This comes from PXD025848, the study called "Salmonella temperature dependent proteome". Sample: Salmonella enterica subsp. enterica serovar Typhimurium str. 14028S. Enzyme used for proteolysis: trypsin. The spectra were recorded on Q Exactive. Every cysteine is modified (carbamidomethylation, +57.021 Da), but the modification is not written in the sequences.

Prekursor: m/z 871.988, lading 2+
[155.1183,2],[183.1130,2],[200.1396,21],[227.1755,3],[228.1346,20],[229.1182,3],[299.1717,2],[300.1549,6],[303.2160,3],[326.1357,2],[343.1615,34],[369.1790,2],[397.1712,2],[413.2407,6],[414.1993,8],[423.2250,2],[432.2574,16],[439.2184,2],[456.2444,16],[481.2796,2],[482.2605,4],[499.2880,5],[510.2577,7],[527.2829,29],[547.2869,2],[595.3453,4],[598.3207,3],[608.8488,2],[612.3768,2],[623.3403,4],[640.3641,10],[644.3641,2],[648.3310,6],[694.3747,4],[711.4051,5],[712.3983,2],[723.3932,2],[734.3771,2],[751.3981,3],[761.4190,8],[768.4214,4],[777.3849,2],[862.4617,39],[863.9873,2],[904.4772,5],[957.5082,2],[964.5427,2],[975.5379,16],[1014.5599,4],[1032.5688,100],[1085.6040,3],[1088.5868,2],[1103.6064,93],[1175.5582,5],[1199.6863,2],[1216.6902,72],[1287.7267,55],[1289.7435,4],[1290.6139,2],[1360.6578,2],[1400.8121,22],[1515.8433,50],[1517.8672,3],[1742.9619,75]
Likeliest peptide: NIDLALAGITITDERK
Probability: 0.99
Modifications: none | Formula: C75H131N21O26 | Monoisotopic mass: 1741.9574 Da | Bonds covered: 13 of 15 | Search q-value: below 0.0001 | Observed mass: 1741.961 Da | Order not fixed by the main ion series: N1-I2, R15-K16
Ion assignments: 200.14 (a2) | 228.13 (b2) | 229.12 (internal ID) | 300.15 (internal DLA) | 303.22 (y2) | 326.14 (b3-NH3) | 343.16 (b3) | 413.24 (internal IDLA) | 432.26 (y3) | 439.22 (b4-NH3) | 456.24 (b4) | 499.29 (a5) | 510.26 (b5-NH3) | 527.28 (b5) | 547.29 (y4) | 608.85 (y11++) | 623.34 (b6-NH3) | 640.36 (b6) | 644.36 (y12++) | 648.33 (y5) | 694.37 (b7-NH3) | 711.41 (b7) | 751.40 (b8-NH3) | 761.42 (y6) | 768.42 (b8) | 862.46 (y7) | 964.54 (b10-H2O) | 975.54 (y8) | 1014.56 (y9-H2O) | 1032.57 (y9) | 1085.60 (y10-H2O) | 1103.61 (y10) | 1216.69 (y11) | 1287.73 (y12) | 1400.81 (y13) | 1515.84 (y14) | 1742.96 (p)